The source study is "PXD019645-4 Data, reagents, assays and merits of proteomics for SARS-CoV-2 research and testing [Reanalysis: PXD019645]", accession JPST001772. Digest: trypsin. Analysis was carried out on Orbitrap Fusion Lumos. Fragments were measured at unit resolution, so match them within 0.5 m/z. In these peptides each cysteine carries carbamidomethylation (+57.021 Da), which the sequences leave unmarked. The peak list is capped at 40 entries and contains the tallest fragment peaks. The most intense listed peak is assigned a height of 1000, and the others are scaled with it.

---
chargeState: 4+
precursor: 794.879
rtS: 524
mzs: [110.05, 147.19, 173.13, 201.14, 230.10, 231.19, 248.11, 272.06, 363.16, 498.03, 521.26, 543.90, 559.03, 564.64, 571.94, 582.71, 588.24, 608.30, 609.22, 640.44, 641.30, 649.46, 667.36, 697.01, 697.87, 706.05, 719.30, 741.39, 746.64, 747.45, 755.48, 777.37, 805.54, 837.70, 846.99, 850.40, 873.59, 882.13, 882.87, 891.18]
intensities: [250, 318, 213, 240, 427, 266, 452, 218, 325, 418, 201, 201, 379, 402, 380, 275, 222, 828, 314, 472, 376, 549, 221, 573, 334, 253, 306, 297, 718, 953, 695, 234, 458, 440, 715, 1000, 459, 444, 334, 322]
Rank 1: QFSNEASTHGTHLVVTAMSVTQNQSSASEK
Certainty: 0.90
PTMs: none
Elemental formula: C131H210N40O50S
Share of listed intensity explained: 35%
Cleavages seen: 8 of 29
Precursor neutral mass: 3175.487 Da
Peaks accounted for: 147.19 -> y1 | 521.26 -> y5 | 608.30 -> y6 | 850.40 -> y8 | 649.46 -> b12++ | 706.05 -> b13++ | 755.48 -> b14++ | 891.18 -> b17++ | 588.24 -> b5-H2O | 248.11 -> a2 | 363.16 -> y3 or b3 | 110.05 -> immonium H | 609.22 -> y6 isotope